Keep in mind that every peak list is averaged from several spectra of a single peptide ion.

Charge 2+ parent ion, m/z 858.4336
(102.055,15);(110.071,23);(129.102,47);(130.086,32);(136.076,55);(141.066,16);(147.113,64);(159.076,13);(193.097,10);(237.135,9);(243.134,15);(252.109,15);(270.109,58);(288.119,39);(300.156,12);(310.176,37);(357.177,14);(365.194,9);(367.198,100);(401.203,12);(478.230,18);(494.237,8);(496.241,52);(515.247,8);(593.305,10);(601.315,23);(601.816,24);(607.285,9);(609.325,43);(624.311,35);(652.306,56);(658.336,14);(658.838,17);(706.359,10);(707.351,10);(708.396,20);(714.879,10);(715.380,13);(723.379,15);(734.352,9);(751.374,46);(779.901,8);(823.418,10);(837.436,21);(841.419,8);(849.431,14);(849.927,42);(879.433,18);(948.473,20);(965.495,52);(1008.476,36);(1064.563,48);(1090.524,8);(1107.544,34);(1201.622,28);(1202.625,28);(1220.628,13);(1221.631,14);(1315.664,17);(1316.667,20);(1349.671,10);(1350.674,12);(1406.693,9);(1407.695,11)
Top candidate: ASELNHVQEVLEGYK (confidence 0.99)
Modified residues: none | Bonds covered: 13 of 14 | Residues whose order the peaks leave open: A1-S2
Marked peaks:
| m/z | ion |
|---|---|
| 102.055 | immonium E |
| 110.071 | immonium H |
| 129.102 | y1-H2O |
| 130.086 | y1-NH3 |
| 136.076 | immonium Y |
| 141.066 | b2-H2O |
| 147.113 | y1 |
| 159.076 | b2 |
| 237.135 | int HV |
| 243.134 | int EL |
| 252.109 | int NH |
| 270.109 | b3-H2O |
| 288.119 | b3 |
| 300.156 | int LEG |
| 310.176 | y2 |
| 357.177 | int ELN |
| 365.194 | int LNH |
| 367.198 | y3 |
| 401.203 | b4 |
| 478.230 | y4-H2O |
| 494.237 | int ELNH |
| 496.241 | y4 |
| 515.247 | b5 |
| 601.315 | y10^2 |
| 601.816 | b11-H2O^2 |
| 609.325 | y5 |
| 624.311 | a6 |
| 652.306 | b6 |
| 658.336 | y11^2 |
| 658.838 | y11^2 isotope |
| 706.359 | y12-NH3^2 |
| 708.396 | y6 |
| 714.879 | y12^2 |
| 715.380 | y12^2 isotope |
| 723.379 | a7 |
| 734.352 | b7-NH3 |
| 751.374 | b7 |
| 837.436 | y7 |
| 849.431 | p-H2O^2 |
| 849.927 | p-NH3^2 |
| 879.433 | b8 |
| 948.473 | y8-NH3 |
| 965.495 | y8 |
| 1008.476 | b9 |
| 1064.563 | y9 |
| 1090.524 | b10-NH3 |
| 1107.544 | b10 |
| 1201.622 | y10 |
| 1202.625 | b11-H2O |
| 1220.628 | b11 |
| 1221.631 | b11 isotope |
| 1315.664 | y11 |
| 1316.667 | y11 isotope |
| 1349.671 | b12 |
| 1350.674 | b12 isotope |
| 1406.693 | b13 |
| 1407.695 | b13 isotope |

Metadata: This one is from Homo sapiens. Fragment ions were generated by HCD.